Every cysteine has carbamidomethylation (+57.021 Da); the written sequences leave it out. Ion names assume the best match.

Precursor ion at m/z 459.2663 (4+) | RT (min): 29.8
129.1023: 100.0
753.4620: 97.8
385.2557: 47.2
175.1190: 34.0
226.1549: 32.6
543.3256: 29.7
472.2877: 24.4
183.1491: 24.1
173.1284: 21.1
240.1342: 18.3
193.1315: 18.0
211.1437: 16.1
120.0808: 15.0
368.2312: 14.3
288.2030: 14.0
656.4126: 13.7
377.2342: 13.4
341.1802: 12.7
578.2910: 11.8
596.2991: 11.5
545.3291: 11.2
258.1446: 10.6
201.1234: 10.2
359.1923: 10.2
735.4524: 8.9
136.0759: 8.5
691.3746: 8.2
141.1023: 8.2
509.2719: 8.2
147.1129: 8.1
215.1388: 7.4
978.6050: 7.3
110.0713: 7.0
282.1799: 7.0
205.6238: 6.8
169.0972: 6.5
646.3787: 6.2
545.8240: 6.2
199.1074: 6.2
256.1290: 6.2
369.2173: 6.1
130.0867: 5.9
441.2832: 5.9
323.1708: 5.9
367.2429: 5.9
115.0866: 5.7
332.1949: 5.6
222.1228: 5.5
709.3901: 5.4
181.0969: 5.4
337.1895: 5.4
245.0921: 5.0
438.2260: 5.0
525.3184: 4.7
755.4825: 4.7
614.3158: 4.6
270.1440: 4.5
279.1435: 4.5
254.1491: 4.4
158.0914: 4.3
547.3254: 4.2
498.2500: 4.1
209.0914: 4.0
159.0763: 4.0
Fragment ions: y7 = 753.46; y3 = 385.26; y1 = 175.12; internal PK = 226.15; y5 = 543.33; y4 = 472.29; internal PL-CO = 183.15; internal SL-CO = 173.13; b2-H2O = 240.13; y3^2 = 193.13; internal PL = 211.14; y3-NH3 = 368.23; y2 = 288.20; y6 = 656.41; y7^2 = 377.23; b3-H2O = 341.18; b6-H2O = 596.30; y10-H2O^2 = 545.33; b2 = 258.14; internal SL = 201.12; b3 = 359.19; y7-H2O = 735.45; internal PA-CO = 141.10; b5-H2O = 509.27; y9 = 978.61; internal PLA = 282.18; internal PA = 169.10; internal TP = 199.11; internal PAS = 256.13; y8^2 = 441.28; y3-H2O = 367.24; b7-H2O = 709.39; internal TP-H2O = 181.10; y5-H2O = 525.32; b6 = 614.32; internal TPA = 270.14; y1-NH3 = 158.09; internal AS = 159.08
Call: EKTPASLEPKPLASPIR (prob. 99%)
Modified residues: none | Error: +0.1 ppm | Cleavages seen: 12 of 16 | Measured neutral mass: 1833.036 Da | Order taken from the database: E1-K2, P4-S6, L7-E8

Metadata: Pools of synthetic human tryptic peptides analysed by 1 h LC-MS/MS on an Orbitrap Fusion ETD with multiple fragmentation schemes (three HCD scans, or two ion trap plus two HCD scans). Sample conditions: run type: standard. Fragmentation by HCD. Sample: chemically synthesised peptides.